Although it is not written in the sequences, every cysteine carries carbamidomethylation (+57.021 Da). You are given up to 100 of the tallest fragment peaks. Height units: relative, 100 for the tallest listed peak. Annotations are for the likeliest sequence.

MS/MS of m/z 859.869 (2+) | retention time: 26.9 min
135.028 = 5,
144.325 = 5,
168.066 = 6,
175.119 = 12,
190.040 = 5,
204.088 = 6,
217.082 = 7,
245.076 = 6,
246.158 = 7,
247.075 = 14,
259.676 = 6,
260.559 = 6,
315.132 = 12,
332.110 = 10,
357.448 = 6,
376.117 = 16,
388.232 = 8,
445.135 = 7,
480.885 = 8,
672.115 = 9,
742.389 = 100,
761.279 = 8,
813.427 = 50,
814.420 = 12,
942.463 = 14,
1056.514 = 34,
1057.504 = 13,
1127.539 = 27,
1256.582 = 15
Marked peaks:
y1 175.119
y2 246.158
y4 388.232
y8 742.389
y9 813.427
y10 942.463
y11 1056.514
y12 1127.539
y13 1256.582
b2 247.075
b3 376.117
b4-H2O 445.135
int(ES) 217.082
int(DE) 245.076
int(EAN) 315.132
int(DES) 332.110
Possible sequences:
  MDESEANEAPAGEAAAR: 99%
Modifications: none
Elemental formula: C67H107N21O30S
Intensity explained: 78%
Backbone bonds with an ion: 11 of 16
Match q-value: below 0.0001
Organism: Mus musculus
Measured neutral mass: 1717.723 Da

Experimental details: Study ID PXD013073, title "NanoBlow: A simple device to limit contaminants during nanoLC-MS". Derived from Mus musculus. Whole mouse brain lysed in SDC, reduced/alkylated, trypsin digested, HLB-SPE cleanup; Easy-nLC 1000 with 7 cm C18-AQ column, 12 or 120 min gradients, Q Exactive positive mode, top-15 DDA HCD. Recorded for this sample: material: brain tryptic digest; dose: 100 ng peptide injected. Peptides were produced with trypsin as the protease. Mass spectrometer Q Exactive, fragmentation HCD.